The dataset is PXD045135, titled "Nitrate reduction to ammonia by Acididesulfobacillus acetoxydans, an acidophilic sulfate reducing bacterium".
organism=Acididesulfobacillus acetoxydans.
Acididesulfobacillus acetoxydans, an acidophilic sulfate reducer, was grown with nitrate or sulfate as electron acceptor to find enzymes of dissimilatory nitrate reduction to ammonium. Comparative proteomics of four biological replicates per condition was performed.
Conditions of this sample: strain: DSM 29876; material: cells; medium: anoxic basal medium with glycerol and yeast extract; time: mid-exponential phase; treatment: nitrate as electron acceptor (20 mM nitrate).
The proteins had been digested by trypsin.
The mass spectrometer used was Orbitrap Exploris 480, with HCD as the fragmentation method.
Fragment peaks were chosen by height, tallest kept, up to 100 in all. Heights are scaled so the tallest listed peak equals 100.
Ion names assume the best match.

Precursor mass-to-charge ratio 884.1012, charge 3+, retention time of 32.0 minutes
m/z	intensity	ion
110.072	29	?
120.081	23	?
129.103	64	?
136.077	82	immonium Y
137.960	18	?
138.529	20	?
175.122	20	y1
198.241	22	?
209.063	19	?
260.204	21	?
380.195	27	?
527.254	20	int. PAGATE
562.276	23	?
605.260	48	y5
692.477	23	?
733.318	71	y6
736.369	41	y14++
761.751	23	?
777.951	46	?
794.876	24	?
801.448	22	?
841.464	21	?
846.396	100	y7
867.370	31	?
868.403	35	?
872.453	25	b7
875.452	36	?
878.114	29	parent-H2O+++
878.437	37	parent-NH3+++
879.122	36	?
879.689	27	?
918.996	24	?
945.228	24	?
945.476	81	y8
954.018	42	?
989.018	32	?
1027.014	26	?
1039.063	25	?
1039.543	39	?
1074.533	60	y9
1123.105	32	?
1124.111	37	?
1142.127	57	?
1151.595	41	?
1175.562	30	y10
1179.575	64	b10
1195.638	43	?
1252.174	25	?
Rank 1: KWLDSIEGSYPAGATEVLQDEEGR
Probability: 0.90
Chemical formula: C115H176N30O42
Error: +9.8 ppm
Explained intensity: 41%
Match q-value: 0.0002
Organism: Acididesulfobacillus acetoxydans
Order not fixed by the main ion series: K1-E7, G8-Y10, P11-A14, D20-G23